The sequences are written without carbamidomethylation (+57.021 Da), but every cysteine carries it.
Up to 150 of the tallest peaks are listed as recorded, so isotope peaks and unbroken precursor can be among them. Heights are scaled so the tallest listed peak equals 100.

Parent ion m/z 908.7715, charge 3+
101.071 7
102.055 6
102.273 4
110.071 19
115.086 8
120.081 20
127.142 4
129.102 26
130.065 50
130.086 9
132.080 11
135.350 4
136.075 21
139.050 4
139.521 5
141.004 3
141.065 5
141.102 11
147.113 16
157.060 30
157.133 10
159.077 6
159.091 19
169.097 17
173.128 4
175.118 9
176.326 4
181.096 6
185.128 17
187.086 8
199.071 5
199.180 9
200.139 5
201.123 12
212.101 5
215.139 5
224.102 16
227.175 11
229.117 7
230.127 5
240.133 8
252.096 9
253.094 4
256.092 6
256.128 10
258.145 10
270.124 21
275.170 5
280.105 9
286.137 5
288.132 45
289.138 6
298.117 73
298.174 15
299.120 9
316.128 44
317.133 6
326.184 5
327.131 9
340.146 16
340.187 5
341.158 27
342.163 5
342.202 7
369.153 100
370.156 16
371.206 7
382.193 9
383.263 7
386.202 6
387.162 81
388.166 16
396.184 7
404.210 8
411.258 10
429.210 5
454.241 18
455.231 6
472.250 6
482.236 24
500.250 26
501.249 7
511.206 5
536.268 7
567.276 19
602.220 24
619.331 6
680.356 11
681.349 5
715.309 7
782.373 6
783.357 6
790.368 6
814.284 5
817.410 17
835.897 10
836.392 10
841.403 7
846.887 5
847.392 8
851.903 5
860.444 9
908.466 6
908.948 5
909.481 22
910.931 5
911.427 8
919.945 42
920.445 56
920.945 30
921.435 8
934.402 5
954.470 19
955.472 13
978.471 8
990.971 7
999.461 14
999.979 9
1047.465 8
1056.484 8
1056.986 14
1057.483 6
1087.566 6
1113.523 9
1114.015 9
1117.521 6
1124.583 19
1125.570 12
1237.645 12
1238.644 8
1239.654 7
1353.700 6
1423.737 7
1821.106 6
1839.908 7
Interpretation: EWALIDGTPASCADIGIHHLYQEK
Confidence in the match: 99%
Next best: -
Formula: C121H182N32O38S
Calculated monoisotopic mass: 2723.3014 Da
Explained intensity: 66%
Bonds covered: 15 of 23
Protein: Survival protein SurE-like phosphatase/nucleotidase domain-containing protein (DASC09_035980, A0AAV5QN06)
Residues: 88-111
Neutral mass: 2723.293 Da
Residues the ladder does not order: E1-W2, D6-T8, P9-A10, S11-C12, A13-D14, G16-I17, Q22-E23
Identified fragments:
101.07 Imm-Q
102.06 a1+
110.07 Imm-H
129.10 y1-H2O+
130.07 y2-NH3++
130.09 y1-NH3+
136.08 Imm-Y
141.07 GT-H2O internal
141.10 PA-CO internal
147.11 y1+
157.13 AL-CO internal
159.08 GT internal
159.09 Imm-W
169.10 PA internal
185.13 AL internal
199.18 LI-CO internal
201.12 ID-CO internal
227.18 LI internal
229.12 ID internal
256.13 GTP internal
258.15 y2-H2O+
286.14 IDG internal
288.13 a2+
289.14 a2+ isotope
298.12 b2-H2O+
299.12 b2-H2O+ isotope
316.13 b2+
317.13 b2+ isotope
342.20 LID internal
369.15 b3-H2O+
370.16 b3-H2O+ isotope
371.21 WAL internal
386.20 y3-H2O+
387.16 b3+
388.17 b3+ isotope
404.21 y3+
472.25 a4+
482.24 b4-H2O+
500.25 b4+
567.28 y4+
602.22 PASCAD internal
619.33 y10++
680.36 y5+
817.41 y6+
835.90 y14++
836.39 y14++ isotope
910.93 y16-H2O++
911.43 y16-NH3++
919.95 y16++
920.45 y16++ isotope
920.95 y16++ 2nd isotope
954.47 y7+
955.47 y7+ isotope
1047.47 y19-H2O++
1056.48 y19++
1056.99 y19++ isotope
1057.48 y19++ 2nd isotope
1124.58 y9+
1237.65 y10+
1238.64 y10+ isotope
1239.65 y10+ 2nd isotope
1423.74 y12+

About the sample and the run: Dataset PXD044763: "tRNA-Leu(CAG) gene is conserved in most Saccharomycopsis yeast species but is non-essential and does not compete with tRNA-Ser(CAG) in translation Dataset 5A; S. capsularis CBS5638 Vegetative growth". The sample was sourced from Saccharomycopsis capsularis. Conditions of this sample: strain: CBS5638; material: cells; time: 3 days (vegetative growth); medium: YPD agar. Proteolysis was carried out with trypsin. MS instrument: Q Exactive | fragmentation: HCD.